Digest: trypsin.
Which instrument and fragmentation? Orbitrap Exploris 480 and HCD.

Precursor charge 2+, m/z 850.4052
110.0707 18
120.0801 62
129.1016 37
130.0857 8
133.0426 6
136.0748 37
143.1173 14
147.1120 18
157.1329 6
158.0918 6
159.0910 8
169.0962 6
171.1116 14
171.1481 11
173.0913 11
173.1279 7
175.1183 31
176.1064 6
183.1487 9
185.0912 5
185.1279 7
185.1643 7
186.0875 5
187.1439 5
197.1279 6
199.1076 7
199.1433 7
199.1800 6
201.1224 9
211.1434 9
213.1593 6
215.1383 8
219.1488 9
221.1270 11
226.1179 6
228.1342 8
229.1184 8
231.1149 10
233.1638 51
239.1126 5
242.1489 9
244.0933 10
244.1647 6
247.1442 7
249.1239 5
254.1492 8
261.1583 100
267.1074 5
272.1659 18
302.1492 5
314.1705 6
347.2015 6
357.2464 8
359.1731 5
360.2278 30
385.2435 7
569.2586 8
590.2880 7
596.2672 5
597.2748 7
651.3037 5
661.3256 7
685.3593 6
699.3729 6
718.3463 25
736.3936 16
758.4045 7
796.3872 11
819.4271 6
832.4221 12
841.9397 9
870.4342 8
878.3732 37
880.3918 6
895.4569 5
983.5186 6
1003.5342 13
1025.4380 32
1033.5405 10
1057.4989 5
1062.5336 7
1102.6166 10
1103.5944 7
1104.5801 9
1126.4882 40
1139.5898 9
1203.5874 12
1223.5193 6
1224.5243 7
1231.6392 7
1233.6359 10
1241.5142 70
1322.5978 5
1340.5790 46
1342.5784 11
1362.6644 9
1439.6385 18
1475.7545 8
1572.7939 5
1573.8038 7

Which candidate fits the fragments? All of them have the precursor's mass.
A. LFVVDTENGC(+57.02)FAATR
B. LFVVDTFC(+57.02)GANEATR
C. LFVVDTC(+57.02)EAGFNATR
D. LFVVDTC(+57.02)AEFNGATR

Option: B; peptide: LFVVDTFC(+57.02)GANEATR.

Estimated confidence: 0.99
Fragment assignments: 175.1183 y(1) | 347.2015 y(3) | 590.2880 y(5) | 661.3256 y(6) | 718.3463 y(7) | 878.3732 y(8) | 1025.4380 y(9) | 1126.4882 y(10) | 1241.5142 y(11) | 1340.5790 y(12) | 1439.6385 y(13) | 261.1583 b(2) | 360.2278 b(3) | 158.0918 y(1)-NH3 | 1223.5193 y(11)-H2O | 233.1638 a(2) | 171.1481 int. VV-CO | 173.0913 int. AT | 186.0875 int. AN | 199.1433 int. VV | 219.1488 int. FV-CO | 221.1270 int. TF-CO | 244.0933 int. NE | 247.1442 int. FV | 249.1239 int. TF | 314.1705 int. VVD | 120.0801 immonium F | 133.0426 immonium C(cam) | 1224.5243 y(11)-H2O iso1
Likely interfering peptide: GIATC(+57.02)VLLGNPAEINR [z=2] - 171.1116 b(2) | 242.1489 b(3) | 699.3729 y(6) | 870.4342 y(8) | 983.5186 y(9)